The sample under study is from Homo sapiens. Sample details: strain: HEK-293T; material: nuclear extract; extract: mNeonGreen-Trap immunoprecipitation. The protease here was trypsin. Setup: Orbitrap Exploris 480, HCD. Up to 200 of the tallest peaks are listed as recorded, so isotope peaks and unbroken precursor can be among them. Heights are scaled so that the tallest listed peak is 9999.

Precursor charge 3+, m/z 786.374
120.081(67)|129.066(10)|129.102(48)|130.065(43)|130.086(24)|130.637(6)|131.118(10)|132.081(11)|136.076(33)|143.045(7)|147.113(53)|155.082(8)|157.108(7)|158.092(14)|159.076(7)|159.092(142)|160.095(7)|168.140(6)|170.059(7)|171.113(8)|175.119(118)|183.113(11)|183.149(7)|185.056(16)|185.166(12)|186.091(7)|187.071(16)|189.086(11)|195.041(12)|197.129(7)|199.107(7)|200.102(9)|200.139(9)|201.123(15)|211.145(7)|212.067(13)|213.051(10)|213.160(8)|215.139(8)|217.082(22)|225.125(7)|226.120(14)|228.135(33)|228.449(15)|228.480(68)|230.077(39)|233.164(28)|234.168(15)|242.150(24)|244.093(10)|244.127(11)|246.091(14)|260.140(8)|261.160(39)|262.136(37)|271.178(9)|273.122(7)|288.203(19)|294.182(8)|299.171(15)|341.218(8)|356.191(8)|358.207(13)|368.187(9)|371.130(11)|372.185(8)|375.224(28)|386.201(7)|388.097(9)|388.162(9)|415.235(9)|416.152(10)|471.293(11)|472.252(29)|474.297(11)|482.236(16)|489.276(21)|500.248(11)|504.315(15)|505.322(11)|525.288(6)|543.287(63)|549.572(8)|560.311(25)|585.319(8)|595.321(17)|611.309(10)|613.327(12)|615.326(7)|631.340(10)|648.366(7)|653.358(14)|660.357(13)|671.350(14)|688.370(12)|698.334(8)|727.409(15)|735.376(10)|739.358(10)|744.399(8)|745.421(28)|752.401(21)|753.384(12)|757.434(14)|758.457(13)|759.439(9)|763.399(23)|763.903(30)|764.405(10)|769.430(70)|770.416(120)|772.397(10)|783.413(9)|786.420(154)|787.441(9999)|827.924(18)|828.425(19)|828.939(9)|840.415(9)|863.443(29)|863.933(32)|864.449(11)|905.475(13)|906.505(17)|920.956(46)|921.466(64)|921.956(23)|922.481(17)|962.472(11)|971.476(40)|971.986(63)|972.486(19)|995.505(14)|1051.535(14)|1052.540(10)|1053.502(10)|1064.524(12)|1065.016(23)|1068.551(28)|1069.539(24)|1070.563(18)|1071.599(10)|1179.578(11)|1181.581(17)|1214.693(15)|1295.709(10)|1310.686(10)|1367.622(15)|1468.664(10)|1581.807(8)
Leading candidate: DNWTDAEGYYRVNIGEVLDK (prob. 0.99)
Modifications: none; Share of listed intensity explained: 7%; Backbone bonds with an ion: 12 of 19; Protein: Serine/threonine-protein kinase PRP4 homolog (PRP4K, Q13523); Precursor neutral mass: 2356.100 Da; Order not fixed by the main ion series: D1-N2, G8-Y9, Y10-I14, G15-E16
Fragment matches: y1-H2O = 129.102; y1-NH3 = 130.086; imm Y = 136.076; y1 = 147.113; imm W = 159.092; imm W iso1 = 160.095; b2-H2O = 212.067; b2-NH3 = 213.051; b2 = 230.077; y2-H2O = 244.127; y2 = 262.136; y3 = 375.224; a3 = 388.162; b3 = 416.152; y4 = 474.297; y5-H2O = 585.319; y11^2 = 653.358; y6 = 660.357; y13^2 = 763.399; y13^2 iso1 = 763.903; y13^2 iso2 = 764.405; y14^2 = 827.924; y14^2 iso1 = 828.425; y15^2 = 863.443; y16^2 = 920.956; y16^2 iso1 = 921.466; y17-H2O^2 = 962.472; y17^2 = 971.476; y17^2 iso1 = 971.986; y17^2 iso2 = 972.486; y18^2 = 1064.524